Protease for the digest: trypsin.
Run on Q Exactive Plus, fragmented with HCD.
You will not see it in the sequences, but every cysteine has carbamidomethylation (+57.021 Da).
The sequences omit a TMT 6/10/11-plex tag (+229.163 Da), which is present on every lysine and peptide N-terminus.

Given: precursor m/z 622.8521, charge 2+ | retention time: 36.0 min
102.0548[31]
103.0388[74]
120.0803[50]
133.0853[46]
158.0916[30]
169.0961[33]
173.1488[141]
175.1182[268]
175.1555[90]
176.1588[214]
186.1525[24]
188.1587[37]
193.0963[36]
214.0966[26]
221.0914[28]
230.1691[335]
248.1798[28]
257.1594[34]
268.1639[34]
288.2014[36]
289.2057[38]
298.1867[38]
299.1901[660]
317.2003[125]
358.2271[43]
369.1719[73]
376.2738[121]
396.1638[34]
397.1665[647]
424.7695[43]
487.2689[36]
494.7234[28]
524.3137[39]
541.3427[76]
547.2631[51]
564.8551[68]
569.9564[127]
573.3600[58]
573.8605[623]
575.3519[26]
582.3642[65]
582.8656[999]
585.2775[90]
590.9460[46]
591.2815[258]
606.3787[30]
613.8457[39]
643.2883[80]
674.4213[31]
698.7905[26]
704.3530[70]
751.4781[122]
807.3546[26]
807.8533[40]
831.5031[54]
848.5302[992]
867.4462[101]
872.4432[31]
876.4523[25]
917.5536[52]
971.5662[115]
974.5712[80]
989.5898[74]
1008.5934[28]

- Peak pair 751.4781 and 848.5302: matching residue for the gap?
  For a gap of 97.0521, the match is proline (P), with residue mass 97.0528.

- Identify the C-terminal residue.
  That is arginine (R).

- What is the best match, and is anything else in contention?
  1. S(ph)PPLPAVVR [99%]

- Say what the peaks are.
  175.12 is y1 | 541.34 is y5 | 751.48 is y7 | 848.53 is y8 | 424.77 is y8^2 | 397.17 is b1 | 704.35 is b4 | 872.44 is b6 | 158.09 is y1-NH3 | 257.16 is y2-NH3 | 524.31 is y5-NH3 | 831.50 is y8-NH3 | 606.38 is b4-H3PO4 | 369.17 is a1 | 573.86 is precursor-H3PO4^2 | 613.85 is precursor-H2O^2 | 169.10 is int PA | 268.16 is int PAV | 575.35 is int PPLPAV | 230.17 is tag ion